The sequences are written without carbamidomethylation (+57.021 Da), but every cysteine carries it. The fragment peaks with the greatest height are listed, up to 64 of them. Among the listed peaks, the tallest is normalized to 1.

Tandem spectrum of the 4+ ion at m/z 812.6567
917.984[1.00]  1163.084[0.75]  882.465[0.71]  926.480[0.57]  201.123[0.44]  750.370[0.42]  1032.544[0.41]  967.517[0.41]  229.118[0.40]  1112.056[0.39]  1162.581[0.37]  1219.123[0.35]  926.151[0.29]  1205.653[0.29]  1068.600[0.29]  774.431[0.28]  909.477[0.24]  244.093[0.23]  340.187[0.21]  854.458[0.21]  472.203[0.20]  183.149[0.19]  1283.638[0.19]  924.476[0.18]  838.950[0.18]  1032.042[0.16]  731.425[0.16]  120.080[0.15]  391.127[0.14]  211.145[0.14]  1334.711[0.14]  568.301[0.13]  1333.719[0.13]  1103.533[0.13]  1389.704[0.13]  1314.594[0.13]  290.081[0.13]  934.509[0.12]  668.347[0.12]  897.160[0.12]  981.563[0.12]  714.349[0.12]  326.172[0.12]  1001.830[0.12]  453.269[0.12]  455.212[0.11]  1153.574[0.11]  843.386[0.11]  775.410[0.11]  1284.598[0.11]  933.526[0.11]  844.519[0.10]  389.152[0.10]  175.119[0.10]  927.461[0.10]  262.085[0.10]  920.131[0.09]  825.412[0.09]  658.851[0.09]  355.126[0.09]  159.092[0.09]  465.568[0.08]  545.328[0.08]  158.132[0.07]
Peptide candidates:
#1 VEQDPLELTCEVASETIQHSHLSVAWLR (prob. 0.99)
Formula: C141H223N39O47S
Monoisotopic mass: 3246.5979 Da
From protein: Immunoglobulin superfamily member 3 (IGSF3, O75054)
Residues: 158-185
Observed mass: 3246.598 Da
Residues the ladder does not order: V1-E2, Q3-D4, P5-L6, T16-I17, S23-V24, A25-L27
Assigned peaks: 159.092 = imm(W), 175.119 = y1, 183.149 = int(PL-28), 201.123 = a2, 211.145 = int(PL), 229.118 = b2, 244.093 = int(QD), 262.085 = int(TC), 290.081 = int(CE), 326.172 = int(DPL), 340.187 = int(PLE), 389.152 = int(CEV), 391.127 = int(TCE), 453.269 = int(PLEL), 472.203 = b4, 545.328 = y4, 658.851 = y11-17^2, 714.349 = int(PLELTC), 731.425 = y6, 774.431 = y13^2, 838.950 = y14^2, 844.519 = y7, 882.465 = y15^2, 909.477 = y16-17^2, 917.984 = y16^2, 924.476 = b8, 926.151 = y24^3, 926.480 = y24^3+i, 967.517 = y17^2, 981.563 = y8, 1032.042 = y18^2, 1068.600 = y9, 1103.533 = y19-17^2, 1112.056 = y19^2, 1153.574 = y20-18^2, 1162.581 = y20^2, 1163.084 = y20^2+i, 1205.653 = y10, 1219.123 = y21^2, 1283.638 = y22^2, 1314.594 = b11, 1333.719 = y11, 1334.711 = y11+i

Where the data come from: This sample is of Homo sapiens origin. The sample: strain: HAP1; material: cells; genotype: ADO knockout, transfected with JUNB-FLAG plasmid; health: chronic myelogenous leukemia derived cell line; treatment: non-targeting control siRNA; dose: 25 nM siRNA; medium: IMDM; extract: JUNB-FLAG immunoprecipitation (Flag-Trap), Arg-C digest. Data were collected with HCD fragmentation on Orbitrap Eclipse.